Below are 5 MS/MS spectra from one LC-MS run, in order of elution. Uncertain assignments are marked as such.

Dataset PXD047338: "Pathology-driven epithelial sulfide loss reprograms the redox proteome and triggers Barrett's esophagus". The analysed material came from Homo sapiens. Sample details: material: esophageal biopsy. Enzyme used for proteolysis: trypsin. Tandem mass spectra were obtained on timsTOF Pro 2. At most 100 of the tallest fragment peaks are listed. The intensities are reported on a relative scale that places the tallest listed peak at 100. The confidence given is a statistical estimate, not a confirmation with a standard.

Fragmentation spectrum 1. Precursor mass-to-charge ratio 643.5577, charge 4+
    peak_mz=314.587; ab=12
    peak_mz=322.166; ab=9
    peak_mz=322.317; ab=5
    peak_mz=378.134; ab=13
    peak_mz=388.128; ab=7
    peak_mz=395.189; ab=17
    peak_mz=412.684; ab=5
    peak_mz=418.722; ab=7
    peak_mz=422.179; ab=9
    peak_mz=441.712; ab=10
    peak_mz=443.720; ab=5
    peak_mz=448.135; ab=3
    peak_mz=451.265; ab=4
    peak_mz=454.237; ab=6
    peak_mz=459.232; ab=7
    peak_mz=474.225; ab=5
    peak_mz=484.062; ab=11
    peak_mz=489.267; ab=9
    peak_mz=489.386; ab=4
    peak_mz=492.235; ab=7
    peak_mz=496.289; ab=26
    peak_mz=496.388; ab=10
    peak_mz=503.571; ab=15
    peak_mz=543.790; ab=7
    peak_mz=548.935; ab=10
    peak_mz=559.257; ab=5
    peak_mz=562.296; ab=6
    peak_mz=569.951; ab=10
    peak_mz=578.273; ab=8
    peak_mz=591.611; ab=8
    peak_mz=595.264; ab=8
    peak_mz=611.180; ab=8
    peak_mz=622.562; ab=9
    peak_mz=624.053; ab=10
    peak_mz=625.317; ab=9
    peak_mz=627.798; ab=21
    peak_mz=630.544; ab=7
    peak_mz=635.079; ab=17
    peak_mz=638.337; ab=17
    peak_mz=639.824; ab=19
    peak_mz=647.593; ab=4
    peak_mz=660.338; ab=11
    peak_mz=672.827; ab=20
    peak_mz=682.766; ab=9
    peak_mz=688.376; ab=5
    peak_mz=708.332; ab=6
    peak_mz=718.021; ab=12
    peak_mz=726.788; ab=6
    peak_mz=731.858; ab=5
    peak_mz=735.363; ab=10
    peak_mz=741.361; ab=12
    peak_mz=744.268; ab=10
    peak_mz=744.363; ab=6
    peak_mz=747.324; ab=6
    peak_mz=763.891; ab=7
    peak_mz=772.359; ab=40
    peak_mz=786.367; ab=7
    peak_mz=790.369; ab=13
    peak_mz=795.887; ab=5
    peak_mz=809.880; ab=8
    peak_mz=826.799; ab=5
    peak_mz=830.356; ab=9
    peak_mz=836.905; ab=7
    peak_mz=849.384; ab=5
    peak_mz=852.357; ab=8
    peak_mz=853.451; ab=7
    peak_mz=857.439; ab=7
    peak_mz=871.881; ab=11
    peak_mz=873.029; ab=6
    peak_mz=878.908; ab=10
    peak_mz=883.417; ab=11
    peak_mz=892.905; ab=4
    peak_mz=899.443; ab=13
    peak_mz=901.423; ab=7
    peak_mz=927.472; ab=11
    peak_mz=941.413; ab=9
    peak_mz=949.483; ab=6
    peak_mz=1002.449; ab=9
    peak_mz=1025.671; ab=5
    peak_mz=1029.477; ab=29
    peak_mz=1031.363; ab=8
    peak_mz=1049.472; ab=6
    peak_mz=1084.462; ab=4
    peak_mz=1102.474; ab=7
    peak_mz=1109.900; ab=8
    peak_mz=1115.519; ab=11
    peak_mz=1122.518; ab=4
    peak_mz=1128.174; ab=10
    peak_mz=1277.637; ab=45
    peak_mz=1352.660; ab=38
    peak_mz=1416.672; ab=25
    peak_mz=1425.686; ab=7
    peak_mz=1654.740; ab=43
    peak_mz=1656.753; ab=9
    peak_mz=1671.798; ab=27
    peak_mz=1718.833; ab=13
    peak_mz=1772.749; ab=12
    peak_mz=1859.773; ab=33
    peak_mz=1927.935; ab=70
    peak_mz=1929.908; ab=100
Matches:
#1 RPLEM[Oxidation]EQQQAYRPEM[Dioxidation]KTEMK: very weak, 15%
#2 RPLEM[Oxidation]EQQQAYRPEMKTEM[Dioxidation]K: very weak, 15%
#3 something else: moderate, 70%
Localization is not certain.
Matched peaks, assuming the first: 1654.74 (y13-NH3), 772.36 (b6), 1029.48 (y16-H2O 2+), 1671.80 (y13), 496.29 (b4), 672.83 (y10 2+), 441.71 (b7-H2O 2+), 625.32 (b5-H2O), 322.17 (b5 2+), 591.61 (b14 3+), 708.33 (y11 2+)

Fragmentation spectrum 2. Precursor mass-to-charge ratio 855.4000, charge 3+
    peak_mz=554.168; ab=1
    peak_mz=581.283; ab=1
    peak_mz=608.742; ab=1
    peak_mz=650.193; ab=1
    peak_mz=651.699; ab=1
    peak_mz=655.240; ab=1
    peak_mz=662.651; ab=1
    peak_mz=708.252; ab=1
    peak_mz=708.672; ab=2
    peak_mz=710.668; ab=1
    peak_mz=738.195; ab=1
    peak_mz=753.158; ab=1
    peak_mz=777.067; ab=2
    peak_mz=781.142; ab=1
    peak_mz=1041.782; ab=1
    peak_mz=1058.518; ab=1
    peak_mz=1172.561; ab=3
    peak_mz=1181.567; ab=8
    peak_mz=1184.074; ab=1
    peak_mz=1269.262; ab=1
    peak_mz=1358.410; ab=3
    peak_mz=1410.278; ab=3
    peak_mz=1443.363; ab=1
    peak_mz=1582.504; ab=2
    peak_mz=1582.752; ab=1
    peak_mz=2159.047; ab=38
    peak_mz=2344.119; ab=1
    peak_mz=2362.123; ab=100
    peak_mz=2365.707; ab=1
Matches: not identified

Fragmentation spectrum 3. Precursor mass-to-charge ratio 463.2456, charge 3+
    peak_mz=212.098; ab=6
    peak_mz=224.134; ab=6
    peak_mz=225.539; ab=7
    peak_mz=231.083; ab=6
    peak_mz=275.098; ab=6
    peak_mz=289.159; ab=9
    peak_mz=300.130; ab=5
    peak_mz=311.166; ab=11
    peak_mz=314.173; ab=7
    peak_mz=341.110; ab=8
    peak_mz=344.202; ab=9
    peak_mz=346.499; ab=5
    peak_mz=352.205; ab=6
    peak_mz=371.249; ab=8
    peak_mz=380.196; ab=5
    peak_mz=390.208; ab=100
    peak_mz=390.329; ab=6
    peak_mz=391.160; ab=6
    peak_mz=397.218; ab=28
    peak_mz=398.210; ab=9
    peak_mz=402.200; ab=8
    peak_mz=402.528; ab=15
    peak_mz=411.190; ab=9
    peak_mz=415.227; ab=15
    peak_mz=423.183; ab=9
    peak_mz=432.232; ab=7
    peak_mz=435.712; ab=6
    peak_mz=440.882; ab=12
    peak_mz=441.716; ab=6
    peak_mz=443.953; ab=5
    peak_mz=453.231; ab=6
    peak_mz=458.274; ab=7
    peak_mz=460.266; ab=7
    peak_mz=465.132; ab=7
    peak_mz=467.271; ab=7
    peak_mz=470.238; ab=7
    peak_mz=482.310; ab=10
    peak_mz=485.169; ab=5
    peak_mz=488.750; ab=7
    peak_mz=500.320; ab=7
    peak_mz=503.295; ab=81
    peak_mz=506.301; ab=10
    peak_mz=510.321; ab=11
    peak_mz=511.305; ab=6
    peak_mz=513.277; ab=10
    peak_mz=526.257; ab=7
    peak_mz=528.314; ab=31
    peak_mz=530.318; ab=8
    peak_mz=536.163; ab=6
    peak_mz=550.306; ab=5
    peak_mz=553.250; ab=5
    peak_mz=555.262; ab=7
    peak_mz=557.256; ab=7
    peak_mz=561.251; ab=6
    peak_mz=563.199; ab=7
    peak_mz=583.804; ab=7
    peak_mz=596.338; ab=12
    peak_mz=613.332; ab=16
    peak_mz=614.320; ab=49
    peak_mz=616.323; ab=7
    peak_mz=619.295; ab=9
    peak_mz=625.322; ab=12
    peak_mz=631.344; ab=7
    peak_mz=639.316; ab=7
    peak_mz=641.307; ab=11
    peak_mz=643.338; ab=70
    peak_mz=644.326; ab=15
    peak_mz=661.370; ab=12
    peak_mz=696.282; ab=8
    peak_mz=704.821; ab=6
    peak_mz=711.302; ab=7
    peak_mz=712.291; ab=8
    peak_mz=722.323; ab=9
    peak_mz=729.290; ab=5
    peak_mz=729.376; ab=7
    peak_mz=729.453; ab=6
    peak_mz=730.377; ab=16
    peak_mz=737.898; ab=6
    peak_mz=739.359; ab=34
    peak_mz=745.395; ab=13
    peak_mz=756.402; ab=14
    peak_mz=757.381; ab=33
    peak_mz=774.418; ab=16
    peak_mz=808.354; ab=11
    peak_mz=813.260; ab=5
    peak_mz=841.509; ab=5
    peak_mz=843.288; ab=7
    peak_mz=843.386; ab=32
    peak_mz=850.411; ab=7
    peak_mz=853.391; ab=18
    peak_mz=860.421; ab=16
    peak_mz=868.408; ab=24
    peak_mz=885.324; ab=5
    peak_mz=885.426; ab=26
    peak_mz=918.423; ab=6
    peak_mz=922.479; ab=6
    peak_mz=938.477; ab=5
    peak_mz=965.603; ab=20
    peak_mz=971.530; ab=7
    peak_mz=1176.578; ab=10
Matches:
#1 KANTLDNQLTNR: very strong, 99%
Matched peaks: 390.21 (y3), 503.30 (y4), 643.34 (b6), 614.32 (y5-NH3), 739.36 (b7-H2O), 757.38 (b7), 843.39 (y7-NH3), 528.31 (b5), 397.22 (b4-H2O), 885.43 (b8), 868.41 (b8-NH3), 860.42 (y7), 613.33 (y5-H2O), 415.23 (b4), 745.40 (y6), 625.32 (b6-H2O), 289.16 (y2), 398.21 (b4-NH3), 500.32 (a5), 631.34 (y5)

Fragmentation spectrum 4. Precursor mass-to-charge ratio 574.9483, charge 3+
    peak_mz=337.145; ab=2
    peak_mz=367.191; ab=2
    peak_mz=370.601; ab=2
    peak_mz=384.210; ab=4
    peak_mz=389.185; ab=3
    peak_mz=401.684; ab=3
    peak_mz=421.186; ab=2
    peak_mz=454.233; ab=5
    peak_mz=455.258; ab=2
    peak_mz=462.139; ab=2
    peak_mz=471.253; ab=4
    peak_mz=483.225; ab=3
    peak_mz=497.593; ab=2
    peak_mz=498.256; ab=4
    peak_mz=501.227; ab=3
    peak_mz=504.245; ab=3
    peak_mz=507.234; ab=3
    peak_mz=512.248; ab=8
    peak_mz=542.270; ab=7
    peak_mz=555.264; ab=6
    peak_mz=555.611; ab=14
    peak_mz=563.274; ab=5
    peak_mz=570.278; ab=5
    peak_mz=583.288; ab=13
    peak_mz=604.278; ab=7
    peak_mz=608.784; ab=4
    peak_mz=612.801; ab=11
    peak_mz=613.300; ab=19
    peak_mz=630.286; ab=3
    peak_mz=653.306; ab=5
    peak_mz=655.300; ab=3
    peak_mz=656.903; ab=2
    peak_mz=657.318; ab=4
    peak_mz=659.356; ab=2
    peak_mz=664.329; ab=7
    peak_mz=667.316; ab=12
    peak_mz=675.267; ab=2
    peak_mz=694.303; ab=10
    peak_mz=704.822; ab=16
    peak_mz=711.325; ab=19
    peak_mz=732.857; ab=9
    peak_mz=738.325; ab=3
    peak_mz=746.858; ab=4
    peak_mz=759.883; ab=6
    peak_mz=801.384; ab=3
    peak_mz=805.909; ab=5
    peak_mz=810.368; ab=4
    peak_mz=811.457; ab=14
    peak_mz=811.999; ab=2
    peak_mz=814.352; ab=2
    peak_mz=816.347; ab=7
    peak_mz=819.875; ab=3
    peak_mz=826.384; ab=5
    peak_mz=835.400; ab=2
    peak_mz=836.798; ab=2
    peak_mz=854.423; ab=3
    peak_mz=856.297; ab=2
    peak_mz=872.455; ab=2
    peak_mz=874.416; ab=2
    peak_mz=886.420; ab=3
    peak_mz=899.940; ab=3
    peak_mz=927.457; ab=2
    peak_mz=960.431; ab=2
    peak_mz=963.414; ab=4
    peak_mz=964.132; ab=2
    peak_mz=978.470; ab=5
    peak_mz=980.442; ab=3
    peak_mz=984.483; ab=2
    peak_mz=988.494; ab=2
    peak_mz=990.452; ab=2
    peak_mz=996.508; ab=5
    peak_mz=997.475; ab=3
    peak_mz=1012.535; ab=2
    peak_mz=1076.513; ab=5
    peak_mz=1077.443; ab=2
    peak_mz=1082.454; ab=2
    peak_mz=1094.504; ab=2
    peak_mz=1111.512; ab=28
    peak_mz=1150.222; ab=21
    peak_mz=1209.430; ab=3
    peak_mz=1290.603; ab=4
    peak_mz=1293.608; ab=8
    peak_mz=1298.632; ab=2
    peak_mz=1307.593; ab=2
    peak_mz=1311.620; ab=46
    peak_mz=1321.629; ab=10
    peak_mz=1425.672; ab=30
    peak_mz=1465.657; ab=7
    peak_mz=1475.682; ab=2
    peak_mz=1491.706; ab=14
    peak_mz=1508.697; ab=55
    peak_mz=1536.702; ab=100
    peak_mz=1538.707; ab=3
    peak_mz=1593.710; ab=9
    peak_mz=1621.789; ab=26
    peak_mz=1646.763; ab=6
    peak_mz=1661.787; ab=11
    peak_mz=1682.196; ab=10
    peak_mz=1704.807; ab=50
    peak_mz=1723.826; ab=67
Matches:
#1 TLT[Dehydrated]NSLDREQASSYR: weak, 50%
#2 T[Dehydrated]LTNSLDREQASSYR: very weak, 25%
#3 TLTNS[Dehydrated]LDREQASSYR: very weak, 10%
Localization is not certain.
Matched peaks, assuming the first: 1508.70 (y13), 1311.62 (y11), 1425.67 (y12), 1111.51 (y9), 1621.79 (y14), 704.82 (y12-NH3 2+), 583.29 (y5), 612.80 (y10 2+), 512.25 (y4), 1293.61 (y11-H2O), 978.47 (y8-H2O), 1298.63 (b12)

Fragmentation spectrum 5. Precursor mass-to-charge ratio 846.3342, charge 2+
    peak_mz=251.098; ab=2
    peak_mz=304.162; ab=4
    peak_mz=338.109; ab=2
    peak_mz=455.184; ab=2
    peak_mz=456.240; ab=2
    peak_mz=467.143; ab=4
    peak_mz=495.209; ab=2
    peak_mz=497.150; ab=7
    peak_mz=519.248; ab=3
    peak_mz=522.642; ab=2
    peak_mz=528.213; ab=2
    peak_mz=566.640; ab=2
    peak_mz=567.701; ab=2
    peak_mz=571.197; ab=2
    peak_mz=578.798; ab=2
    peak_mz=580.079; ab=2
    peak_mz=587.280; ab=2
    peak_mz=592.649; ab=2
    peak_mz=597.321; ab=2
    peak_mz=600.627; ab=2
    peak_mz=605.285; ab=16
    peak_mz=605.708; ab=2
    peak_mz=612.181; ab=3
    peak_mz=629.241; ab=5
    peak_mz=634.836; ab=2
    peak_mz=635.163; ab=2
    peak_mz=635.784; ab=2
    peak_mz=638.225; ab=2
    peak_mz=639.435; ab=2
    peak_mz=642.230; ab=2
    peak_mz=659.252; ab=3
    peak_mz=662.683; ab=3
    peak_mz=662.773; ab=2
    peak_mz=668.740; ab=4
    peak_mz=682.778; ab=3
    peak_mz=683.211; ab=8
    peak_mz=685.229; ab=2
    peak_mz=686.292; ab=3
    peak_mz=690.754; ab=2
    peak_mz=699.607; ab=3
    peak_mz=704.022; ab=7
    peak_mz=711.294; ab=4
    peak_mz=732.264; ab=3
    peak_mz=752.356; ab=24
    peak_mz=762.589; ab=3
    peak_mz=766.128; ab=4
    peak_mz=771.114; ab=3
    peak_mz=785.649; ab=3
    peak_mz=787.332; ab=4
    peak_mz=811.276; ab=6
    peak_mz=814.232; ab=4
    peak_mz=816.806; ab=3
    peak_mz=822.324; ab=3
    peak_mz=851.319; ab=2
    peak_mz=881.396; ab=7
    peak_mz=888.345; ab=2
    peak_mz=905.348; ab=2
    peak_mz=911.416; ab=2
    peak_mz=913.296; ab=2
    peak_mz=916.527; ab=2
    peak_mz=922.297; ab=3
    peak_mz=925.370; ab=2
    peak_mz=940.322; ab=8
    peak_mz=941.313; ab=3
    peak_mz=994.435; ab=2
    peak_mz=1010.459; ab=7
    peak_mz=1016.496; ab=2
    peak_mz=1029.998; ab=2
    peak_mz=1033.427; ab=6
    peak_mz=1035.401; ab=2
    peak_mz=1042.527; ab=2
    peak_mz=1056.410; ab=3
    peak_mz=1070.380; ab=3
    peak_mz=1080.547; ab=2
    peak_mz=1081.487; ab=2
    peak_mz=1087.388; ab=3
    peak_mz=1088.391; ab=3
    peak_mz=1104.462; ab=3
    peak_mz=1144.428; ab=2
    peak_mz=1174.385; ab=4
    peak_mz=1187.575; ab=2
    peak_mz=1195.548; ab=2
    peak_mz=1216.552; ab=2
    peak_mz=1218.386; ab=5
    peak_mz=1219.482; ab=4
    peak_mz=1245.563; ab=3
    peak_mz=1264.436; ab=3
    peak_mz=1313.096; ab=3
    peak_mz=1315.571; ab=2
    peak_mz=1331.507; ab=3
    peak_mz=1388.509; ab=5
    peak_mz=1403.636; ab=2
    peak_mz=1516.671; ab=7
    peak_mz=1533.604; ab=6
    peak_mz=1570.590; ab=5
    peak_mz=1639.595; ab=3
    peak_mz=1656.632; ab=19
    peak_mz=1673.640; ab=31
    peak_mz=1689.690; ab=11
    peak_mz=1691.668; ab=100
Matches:
#1 SANAEDAQEFSDVER plus an aluminium ion in place of three protons (+23.958 Da), site not determined: strong, 90%
Matched peaks: 1691.67 (prec), 752.36 (y6), 605.29 (y5), 940.32 (b9), 1533.60 (y13), 1033.43 (y8), 1388.51 (b13), 304.16 (y2), 787.33 (b8), 1219.48 (y10), 659.25 (b7), 1088.39 (b10 iso1), 922.30 (b9-H2O), 1087.39 (b10), 1070.38 (b10-NH3), 1331.51 (y11-NH3), 1104.46 (y9), 455.18 (b5-H2O), 642.23 (b7-NH3), 571.20 (b6-NH3), 587.28 (y5-H2O), 905.35 (y7), 888.35 (y7-NH3)